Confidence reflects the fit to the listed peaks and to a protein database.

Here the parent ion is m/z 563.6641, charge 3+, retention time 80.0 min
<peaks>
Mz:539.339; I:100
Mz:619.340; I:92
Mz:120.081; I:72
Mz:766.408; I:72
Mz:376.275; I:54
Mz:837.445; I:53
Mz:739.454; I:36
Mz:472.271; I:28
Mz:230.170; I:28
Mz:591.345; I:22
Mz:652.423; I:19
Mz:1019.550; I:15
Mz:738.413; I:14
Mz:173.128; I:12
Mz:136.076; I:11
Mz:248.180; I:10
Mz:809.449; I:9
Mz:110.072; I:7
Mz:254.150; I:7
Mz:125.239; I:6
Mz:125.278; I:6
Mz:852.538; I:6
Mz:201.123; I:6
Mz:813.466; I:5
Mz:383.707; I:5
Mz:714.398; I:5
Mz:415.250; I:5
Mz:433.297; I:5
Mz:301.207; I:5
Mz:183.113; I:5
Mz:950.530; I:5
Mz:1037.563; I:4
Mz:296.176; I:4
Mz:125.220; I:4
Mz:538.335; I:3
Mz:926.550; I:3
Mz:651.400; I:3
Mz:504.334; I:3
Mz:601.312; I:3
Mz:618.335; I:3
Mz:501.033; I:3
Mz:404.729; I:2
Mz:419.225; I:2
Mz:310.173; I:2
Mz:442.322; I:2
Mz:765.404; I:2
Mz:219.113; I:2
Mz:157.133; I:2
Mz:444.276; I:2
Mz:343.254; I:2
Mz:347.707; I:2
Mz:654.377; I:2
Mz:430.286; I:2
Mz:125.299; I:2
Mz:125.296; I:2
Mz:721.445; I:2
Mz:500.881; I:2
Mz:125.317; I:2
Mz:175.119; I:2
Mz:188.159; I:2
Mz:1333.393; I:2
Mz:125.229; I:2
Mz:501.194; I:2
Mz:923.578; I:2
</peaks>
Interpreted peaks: 376.28 = y(1)+, 539.34 = y(2)+, 652.42 = y(3)+, 739.45 = y(4)+, 852.54 = y(5)+, 923.58 = y(6)+, 301.21 = b(1)+, 415.25 = b(2)+, 472.27 = b(3)+, 619.34 = b(4)+, 766.41 = b(5)+, 837.45 = b(6)+, 950.53 = b(7)+, 1037.56 = b(8)+, 721.45 = y(4)-H2O+, 1019.55 = b(8)-H2O+, 444.28 = a(3)+, 591.35 = a(4)+, 738.41 = a(5)+, 809.45 = a(6)+, 173.13 = internal LS-CO, 183.11 = internal LS-H2O, 201.12 = internal LS, 219.11 = internal FA, 419.23 = internal FALS, 120.08 = immonium F, 136.08 = immonium Y, 230.17 = tag ion
Peptide: [TMT6plex]-ANGFFALSLYK[TMT6plex] (prob. 99%)
Mods: a TMT 6/10/11-plex tag on the N-terminus and a TMT 6/10/11-plex tag on K11
Formula: C76[13C]8H127N15[15N]2O19
Monoisotopic mass: 1687.9703 Da
Matched intensity: 85%
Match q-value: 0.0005
Source protein: Serpin peptidase inhibitor, clade C (antithrombin), member 1 (serpinc1, A0A8C4YVJ7)
Protein's organism: Gadus morhua
Observed mass: 1687.970 Da
Order taken from the database: none

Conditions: The origin of the sample is Gadus morhua. Juvenile male Atlantic cod were injected with the Ppar agonists WY-14,643 or GW501516 at low and high dose, or with solvent control. Liver proteomics with TMT 10-plex labelling was used to study effects on lipid metabolism. Conditions of this sample: material: liver. Proteins were proteolysed with trypsin. Precursors were fragmented using HCD; instrument: Q Exactive.